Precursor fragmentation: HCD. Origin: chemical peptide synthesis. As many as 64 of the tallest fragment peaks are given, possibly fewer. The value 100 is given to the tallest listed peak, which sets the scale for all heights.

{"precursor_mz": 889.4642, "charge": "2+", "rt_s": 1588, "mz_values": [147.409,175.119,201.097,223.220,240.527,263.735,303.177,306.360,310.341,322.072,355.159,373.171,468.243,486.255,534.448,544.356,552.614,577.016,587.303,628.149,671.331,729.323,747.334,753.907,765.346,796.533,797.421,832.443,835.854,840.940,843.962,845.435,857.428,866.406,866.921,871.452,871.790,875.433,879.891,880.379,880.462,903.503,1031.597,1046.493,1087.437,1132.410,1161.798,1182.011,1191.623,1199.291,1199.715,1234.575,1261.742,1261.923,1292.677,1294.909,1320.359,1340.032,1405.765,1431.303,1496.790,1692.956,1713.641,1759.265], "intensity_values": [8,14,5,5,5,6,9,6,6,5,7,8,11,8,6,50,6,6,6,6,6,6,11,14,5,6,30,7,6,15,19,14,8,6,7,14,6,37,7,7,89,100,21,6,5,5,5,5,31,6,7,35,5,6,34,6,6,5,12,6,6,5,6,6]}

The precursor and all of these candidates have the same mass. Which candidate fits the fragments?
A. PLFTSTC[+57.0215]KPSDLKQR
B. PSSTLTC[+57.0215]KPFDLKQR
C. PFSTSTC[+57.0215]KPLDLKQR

B, peptide PSSTLTC[+57.0215]KPFDLKQR. Number of matched b and y ions: 6 for A, 17 for B and 5 for C.

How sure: 0.99
Identified fragments:
- 175.119: y1
- 303.177: y2
- 355.159: b4-H2O
- 373.171: b4
- 468.243: b5-H2O
- 486.255: b5
- 544.356: y4
- 587.303: b6
- 729.323: b7-H2O
- 747.334: b7
- 753.907: y12 2+
- 797.421: y13 2+
- 840.940: y14 2+
- 875.433: b8
- 880.462: parent-H2O 2+
- 903.503: y7
- 1031.597: y8
- 1191.623: y9
- 1234.575: b11
- 1292.677: y10
- 1405.765: y11